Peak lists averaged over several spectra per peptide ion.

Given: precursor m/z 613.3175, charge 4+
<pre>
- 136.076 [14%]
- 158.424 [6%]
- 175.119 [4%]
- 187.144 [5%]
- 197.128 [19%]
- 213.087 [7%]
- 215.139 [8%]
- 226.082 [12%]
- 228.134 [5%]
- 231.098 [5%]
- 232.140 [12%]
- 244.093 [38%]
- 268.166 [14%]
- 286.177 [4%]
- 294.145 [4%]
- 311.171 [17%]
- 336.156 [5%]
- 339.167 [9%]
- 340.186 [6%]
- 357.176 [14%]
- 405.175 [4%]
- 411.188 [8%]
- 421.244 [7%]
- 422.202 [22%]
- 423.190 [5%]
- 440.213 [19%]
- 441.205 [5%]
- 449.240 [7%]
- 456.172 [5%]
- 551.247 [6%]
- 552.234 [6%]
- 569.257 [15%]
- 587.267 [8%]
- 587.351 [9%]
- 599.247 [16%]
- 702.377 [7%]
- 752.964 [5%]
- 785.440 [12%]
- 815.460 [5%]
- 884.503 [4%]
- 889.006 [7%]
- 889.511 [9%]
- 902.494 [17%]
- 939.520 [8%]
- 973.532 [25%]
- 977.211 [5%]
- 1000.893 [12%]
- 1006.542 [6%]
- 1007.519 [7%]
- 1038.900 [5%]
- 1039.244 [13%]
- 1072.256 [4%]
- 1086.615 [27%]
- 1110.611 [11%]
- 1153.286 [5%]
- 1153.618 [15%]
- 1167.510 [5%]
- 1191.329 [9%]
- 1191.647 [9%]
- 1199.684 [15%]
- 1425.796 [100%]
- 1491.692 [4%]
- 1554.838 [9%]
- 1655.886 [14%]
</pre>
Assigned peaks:
- y1 +R, 175.119
- y2 +G, 232.140
- y5 +ELI, 587.351
- y6 +D, 702.377
- y7 +L, 815.460
- y8 +S, 902.494
- y9 +A, 973.532
- y10 +L, 1086.615
- y13 +PEI, 1425.796
- y14 +E, 1554.838
- y15 +T, 1655.886
- internal-ENI-H2O, 339.167
- internal-PEI, 340.186
- internal-ENI, 357.176
- Imm-Y, 136.076
Best hit: M[Oxidation]YKENITEPEILASLDELIGR (0.98)
PTMs: oxidation on M1 | Monoisotopic mass: 2449.2410 Da | Bonds covered: 11 of 20 | Taxon: Escherichia coli | Order not fixed by the main ion series: M1-I6, P9-I11, E17-I19

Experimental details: The sample under study is from Escherichia coli. Fragmentation: HCD.